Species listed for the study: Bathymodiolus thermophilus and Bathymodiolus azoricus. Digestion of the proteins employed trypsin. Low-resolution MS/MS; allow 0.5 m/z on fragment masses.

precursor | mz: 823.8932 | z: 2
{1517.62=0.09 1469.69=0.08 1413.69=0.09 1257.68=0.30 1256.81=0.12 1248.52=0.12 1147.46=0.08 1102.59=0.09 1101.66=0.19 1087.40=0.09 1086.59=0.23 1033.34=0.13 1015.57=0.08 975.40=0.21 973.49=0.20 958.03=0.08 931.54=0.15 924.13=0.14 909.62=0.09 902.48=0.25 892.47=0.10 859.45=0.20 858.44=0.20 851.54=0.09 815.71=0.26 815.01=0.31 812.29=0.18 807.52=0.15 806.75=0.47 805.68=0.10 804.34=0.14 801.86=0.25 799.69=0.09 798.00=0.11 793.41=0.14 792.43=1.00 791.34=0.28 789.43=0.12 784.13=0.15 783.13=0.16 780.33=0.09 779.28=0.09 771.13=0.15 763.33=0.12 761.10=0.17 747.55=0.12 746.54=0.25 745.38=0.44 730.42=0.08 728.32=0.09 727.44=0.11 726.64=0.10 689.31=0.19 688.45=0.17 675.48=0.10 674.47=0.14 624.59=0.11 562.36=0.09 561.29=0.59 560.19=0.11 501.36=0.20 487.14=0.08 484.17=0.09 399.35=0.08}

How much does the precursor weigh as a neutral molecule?
It is 1645.772 Da, since (m/z − 1.00728) × 2 gives that value.

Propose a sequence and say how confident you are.
TPAEM(+15.99)GADIAIGNSQR
Confidence: 99%

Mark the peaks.
399.35 b4, 561.29 y5, 562.36 y5 13C, 674.47 y6 or b7, 727.44 y7-H2O, 745.38 y7, 746.54 y7 13C, 789.43 b8, 815.01 precursor-H2O²⁺, 858.44 y8, 902.48 b9, 973.49 b10 or y9, 1086.59 b11, 1087.40 b11 13C, 1101.66 y11, 1102.59 y11 13C, 1248.52 y12, 1257.68 b13

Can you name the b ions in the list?
b4, b8, b9, b11 and b13.

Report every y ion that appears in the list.
y5, y7, y8, y11 and y12.

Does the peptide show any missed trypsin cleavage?
No.